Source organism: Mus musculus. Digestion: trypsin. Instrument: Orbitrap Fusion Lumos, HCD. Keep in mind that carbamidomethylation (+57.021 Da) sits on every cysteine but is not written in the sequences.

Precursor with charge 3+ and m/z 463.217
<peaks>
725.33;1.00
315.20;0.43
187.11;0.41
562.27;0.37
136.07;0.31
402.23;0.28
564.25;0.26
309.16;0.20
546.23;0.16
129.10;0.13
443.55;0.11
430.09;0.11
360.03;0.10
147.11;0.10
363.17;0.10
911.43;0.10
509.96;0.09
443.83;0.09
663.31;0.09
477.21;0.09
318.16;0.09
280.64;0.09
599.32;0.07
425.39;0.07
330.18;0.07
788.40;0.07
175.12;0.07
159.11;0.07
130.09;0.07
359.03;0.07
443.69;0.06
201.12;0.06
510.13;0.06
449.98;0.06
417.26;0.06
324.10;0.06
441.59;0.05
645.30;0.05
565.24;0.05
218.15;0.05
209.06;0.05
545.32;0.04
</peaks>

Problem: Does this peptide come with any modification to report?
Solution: Yes, it bears a diglycine remnant of ubiquitin on K1 and oxidation on M3.

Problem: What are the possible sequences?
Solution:
1) K[GG]SM[Oxidation]SVYCSPAK [secure]

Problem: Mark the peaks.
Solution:
ion	m/z
y6	725.33
y3	315.20
internal SV	187.11
y5	562.27
imm(Y)	136.07
y4	402.23
b4	564.25
b4-18	546.23
y1-18	129.10
y1	147.11
y6^2+	363.17
y8	911.43
b5	663.31
b3	477.21
b5-64	599.32
b2	330.18
internal SV-28	159.11
y1-17	130.09
y2-17	201.12
internal YC	324.10
b5-18	645.30
y2	218.15

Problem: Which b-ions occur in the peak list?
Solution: b2, b3, b4 and b5.